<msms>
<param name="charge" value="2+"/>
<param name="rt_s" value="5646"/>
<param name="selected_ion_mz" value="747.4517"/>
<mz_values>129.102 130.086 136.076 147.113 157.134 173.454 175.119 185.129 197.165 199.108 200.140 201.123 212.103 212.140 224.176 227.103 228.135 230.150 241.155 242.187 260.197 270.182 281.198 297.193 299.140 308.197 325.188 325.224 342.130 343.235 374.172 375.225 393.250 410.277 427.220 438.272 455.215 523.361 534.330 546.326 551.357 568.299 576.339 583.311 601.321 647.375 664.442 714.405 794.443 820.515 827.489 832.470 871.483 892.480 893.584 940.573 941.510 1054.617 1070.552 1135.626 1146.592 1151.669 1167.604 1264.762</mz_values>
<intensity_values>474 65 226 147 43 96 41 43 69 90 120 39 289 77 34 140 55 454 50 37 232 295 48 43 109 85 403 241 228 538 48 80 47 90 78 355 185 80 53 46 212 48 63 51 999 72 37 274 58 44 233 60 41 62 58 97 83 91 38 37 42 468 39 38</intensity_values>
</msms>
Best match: TKLPNILLPEDIK, almost certain, 99%
Modified residues: none
Precursor error: +1.6 ppm
Intensity explained: 75%
Bonds covered: 10 of 12
Taxon: Fusobacterium nucleatum
Stretches of unproven order: T1-K2, P9-E10
Matched peaks: 129.102 -> y1-H2O | 130.086 -> y1-NH3 | 147.113 -> y1 | 199.108 -> int(PE-CO) | 200.140 -> int(NI-CO) | 212.103 -> int(PN) | 212.140 -> b2-H2O | 227.103 -> int(PE) | 228.135 -> int(NI) | 230.150 -> b2 | 242.187 -> y2-H2O | 260.197 -> y2 | 325.188 -> int(LPN) | 325.224 -> b3-H2O | 342.130 -> int(PED) | 343.235 -> b3 | 375.225 -> y3 | 438.272 -> int(LPNI) | 455.215 -> int(LPED) | 551.357 -> int(PNILL) | 576.339 -> y10(2+) | 583.311 -> y5-H2O | 601.321 -> y5 | 714.405 -> y6 | 827.489 -> y7 | 893.584 -> b8 | 940.573 -> y8 | 1054.617 -> y9 | 1151.669 -> y10 | 1264.762 -> y11

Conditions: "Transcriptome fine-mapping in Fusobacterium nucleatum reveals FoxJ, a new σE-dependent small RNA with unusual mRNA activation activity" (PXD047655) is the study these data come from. The sample material stems from Fusobacterium nucleatum subsp. nucleatum ATCC 23726. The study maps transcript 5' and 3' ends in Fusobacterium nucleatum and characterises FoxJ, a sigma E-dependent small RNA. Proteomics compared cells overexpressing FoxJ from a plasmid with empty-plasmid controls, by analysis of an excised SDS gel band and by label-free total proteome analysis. Sample details: strain: ATCC 23726; material: cells; genome: NZ_CP028109.1. Protein digestion was performed with trypsin. Fragmentation was carried out by HCD, with Orbitrap Fusion as the instrument.